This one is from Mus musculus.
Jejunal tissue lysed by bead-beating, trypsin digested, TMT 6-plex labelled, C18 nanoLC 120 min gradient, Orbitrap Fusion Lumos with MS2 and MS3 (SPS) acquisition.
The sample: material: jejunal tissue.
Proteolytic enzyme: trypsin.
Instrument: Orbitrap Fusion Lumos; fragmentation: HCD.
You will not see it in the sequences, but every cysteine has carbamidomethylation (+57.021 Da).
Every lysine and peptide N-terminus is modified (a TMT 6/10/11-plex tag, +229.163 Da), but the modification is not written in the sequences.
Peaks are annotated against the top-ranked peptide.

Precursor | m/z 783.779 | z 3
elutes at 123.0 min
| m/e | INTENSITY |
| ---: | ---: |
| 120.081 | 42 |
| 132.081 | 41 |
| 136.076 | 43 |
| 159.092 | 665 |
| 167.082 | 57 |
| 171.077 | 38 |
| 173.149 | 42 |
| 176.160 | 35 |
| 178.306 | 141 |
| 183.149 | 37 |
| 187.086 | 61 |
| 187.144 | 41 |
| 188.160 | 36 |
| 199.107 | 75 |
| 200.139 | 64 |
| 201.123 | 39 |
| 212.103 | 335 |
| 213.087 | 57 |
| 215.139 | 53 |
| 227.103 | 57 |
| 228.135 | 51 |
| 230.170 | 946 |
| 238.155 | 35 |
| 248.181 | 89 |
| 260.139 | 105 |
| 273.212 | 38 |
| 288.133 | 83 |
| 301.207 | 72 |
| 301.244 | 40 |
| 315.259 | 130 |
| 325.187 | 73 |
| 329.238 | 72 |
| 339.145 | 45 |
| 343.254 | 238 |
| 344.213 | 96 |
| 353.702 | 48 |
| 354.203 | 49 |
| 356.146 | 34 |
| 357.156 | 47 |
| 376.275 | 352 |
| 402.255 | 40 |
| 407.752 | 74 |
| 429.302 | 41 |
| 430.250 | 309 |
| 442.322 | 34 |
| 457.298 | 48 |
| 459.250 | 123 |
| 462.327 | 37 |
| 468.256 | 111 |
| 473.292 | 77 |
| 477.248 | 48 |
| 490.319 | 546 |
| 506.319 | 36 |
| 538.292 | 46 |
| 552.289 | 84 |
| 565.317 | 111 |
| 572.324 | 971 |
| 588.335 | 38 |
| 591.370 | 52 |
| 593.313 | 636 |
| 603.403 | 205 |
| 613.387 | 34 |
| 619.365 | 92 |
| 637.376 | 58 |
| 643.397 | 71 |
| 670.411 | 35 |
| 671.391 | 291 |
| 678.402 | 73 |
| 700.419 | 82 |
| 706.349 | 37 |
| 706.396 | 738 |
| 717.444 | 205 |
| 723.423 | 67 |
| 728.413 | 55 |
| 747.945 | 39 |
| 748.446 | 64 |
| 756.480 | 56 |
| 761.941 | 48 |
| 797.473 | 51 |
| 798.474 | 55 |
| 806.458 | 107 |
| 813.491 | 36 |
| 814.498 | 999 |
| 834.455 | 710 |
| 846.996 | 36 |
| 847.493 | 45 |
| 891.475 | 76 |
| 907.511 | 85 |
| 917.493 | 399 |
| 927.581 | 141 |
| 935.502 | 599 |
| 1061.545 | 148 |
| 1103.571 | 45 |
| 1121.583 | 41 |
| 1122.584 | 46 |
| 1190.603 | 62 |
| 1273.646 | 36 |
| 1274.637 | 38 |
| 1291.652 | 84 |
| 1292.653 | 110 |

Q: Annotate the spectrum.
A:
136.08	immonium Y
159.09	immonium W
187.14	int TL-CO
200.14	int NI-CO
212.10	int PN
215.14	int TL
228.14	int NI
230.17	tag ion
260.14	int TW-CO
273.21	a1
288.13	int TW
301.21	b1
325.19	int LPN
376.28	y1
402.26	a2
407.75	y5 2+
430.25	b2
473.29	y2-NH3
490.32	y2
565.32	a3
593.31	b3
603.40	y3
678.40	a4
700.42	y4-NH3
706.40	b4
717.44	y4
797.47	y5-NH3
806.46	a5
814.50	y5
834.46	b5
907.51	a6
917.49	b6-H2O
927.58	y6
935.50	b6
1103.57	b7-H2O
1121.58	b7
1122.58	b7 isotope
1190.60	b8-H2O
1291.65	b9-H2O
1292.65	b9-H2O isotope

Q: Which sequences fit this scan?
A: {"AEYLQTWSTLLPNINK": "very high"}

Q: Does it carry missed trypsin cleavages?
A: No site was missed.

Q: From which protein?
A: Ectonucleotide pyrophosphatase/phosphodiesterase family member 3 (Enpp3, Q6DYE8), residues 171 to 186.

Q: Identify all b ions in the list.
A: b1, b2, b3, b4, b5, b6 and b7.

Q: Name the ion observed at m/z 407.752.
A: Identity of m/z 407.752: y5 2+ - the last 5 residues (PNINK), charge 2+.